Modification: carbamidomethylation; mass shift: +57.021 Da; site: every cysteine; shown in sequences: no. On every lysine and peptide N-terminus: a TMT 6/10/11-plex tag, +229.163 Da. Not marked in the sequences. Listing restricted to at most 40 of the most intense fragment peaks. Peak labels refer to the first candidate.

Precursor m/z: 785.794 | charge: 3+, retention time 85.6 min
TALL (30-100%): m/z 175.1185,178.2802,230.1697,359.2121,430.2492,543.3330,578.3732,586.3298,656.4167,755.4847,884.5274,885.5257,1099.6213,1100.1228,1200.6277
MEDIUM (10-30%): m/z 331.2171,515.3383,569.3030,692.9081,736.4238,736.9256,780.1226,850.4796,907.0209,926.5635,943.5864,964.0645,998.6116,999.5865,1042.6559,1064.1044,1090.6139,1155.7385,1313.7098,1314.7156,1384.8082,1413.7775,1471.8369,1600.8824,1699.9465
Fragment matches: y1 +R (175.1185), y6 (586.3298), y7 +K (943.5864), y8 +V (1042.6559), y9 +L (1155.7385), y9++ (578.3732), b9 (1200.6277), b10 +L (1313.7098), b12++ +VK (885.5257), y6-NH3 (569.3030), y7-NH3 (926.5635), precursor-NH3+++ (780.1226), cleaved tag (230.1697), b10 13C (1314.7156)
Match: VQLVETEGDLVKPGGSLR, probability 0.85 / none of these, probability 0.15
PTMs: only the fixed ones; Calculated monoisotopic mass: 2354.3575 Da; Intensity explained: 39%; Precursor neutral mass: 2354.360 Da; Cleavage: one end was not made by the enzyme; Order taken from the database: V1-D9, P13-L17

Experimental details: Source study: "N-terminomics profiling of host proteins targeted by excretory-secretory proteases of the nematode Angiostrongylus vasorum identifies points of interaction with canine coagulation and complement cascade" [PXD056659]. Species in the dataset: Canis lupus familiaris and Angiostrongylus vasorum. The sample: material: serum; health: healthy; tmt channels: Angiostrongylus vasorum ESP-treated and PBS control, 5 dogs each; extract: post-polymer N-terminal peptides (TAILS). Digestion enzyme: trypsin. Acquisition details: instrument Orbitrap Fusion Lumos, fragmentation HCD.